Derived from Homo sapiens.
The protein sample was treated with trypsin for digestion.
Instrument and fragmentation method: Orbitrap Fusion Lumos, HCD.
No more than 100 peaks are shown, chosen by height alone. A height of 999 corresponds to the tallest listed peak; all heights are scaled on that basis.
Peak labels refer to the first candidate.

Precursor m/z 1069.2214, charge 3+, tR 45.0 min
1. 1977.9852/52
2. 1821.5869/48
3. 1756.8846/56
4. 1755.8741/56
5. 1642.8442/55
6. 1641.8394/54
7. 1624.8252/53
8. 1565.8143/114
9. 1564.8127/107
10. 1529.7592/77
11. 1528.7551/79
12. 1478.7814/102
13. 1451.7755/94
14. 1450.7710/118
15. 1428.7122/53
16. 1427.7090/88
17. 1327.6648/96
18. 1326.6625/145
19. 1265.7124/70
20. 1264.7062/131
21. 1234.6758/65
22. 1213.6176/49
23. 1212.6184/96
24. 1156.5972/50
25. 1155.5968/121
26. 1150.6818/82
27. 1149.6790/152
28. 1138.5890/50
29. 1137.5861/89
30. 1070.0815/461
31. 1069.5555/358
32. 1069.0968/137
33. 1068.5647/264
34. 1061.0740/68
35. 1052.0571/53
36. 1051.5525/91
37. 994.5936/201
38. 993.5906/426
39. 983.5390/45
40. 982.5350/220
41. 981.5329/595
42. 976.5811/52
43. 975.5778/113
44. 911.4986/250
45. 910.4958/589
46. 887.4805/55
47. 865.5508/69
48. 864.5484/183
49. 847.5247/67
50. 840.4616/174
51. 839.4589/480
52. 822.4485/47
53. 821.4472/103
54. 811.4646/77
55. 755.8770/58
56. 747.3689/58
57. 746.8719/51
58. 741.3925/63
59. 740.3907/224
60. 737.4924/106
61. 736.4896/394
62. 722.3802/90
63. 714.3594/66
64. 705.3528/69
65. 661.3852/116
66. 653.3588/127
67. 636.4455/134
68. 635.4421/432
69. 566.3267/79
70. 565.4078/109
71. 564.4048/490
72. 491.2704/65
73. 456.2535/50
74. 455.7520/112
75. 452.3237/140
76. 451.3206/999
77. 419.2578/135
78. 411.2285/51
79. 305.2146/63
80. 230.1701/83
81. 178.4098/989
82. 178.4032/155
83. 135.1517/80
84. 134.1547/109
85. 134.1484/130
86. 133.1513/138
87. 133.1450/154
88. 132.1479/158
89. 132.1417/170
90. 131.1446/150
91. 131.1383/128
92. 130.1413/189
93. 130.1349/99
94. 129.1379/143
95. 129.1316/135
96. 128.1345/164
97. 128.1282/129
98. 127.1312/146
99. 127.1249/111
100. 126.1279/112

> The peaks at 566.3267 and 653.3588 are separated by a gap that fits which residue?
The separation is 87.0321, consistent with serine (S) at residue mass 87.0320.

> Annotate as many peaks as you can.
y1 = 451.3206, y2 = 564.4048, y3 = 635.4421, y4 = 736.4896, y5 = 864.5484, y6 = 993.5906, y8 = 1149.6790, y9 = 1264.7062, y11 = 1450.7710, y12 = 1564.8127, b1 = 419.2578, b2 = 566.3267, b3 = 653.3588, b4 = 740.3907, b5 = 839.4589, b6 = 910.4958, b7 = 981.5329, b9 = 1155.5968, b10 = 1212.6184, b11 = 1326.6625, b12 = 1427.7090, b13 = 1528.7551, b14 = 1641.8394, b15 = 1755.8741, y5-NH3 = 847.5247, y6-H2O = 975.5778, b4-H2O = 722.3802, b5-H2O = 821.4472, b9-H2O = 1137.5861, b14-NH3 = 1624.8252, a5 = 811.4646, cleaved tag = 305.2146, reporter ion = 126.1279, reporter ion = 127.1249, reporter ion = 127.1312, reporter ion = 128.1282, reporter ion = 128.1345, reporter ion = 129.1316, reporter ion = 129.1379, reporter ion = 130.1349, reporter ion = 130.1413, reporter ion = 131.1383, reporter ion = 131.1446, reporter ion = 132.1417, reporter ion = 132.1479, reporter ion = 133.1450, reporter ion = 133.1513, reporter ion = 134.1484, reporter ion = 134.1547, reporter ion = 135.1517, y1 13C = 452.3237, y2 13C = 565.4078, y3 13C = 636.4455, y4 13C = 737.4924, b4 13C = 741.3925, b5-H2O 13C = 822.4485, b5 13C = 840.4616, y5 13C = 865.5508, b6 13C = 911.4986, y6-H2O 13C = 976.5811, b7 13C = 982.5350, b7 13C2 = 983.5390, y6 13C = 994.5936, b9-H2O 13C = 1138.5890, y8 13C = 1150.6818, b9 13C = 1156.5972, b10 13C = 1213.6176, y9 13C = 1265.7124, b11 13C = 1327.6648, b12 13C = 1428.7122, y11 13C = 1451.7755, b13 13C = 1529.7592, y12 13C = 1565.8143, b14 13C = 1642.8442, b15 13C = 1756.8846

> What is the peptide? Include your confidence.
[TMTpro]-NFSSVAASSGNTTLNGEDGVEQTAIK[TMTpro], probability 99%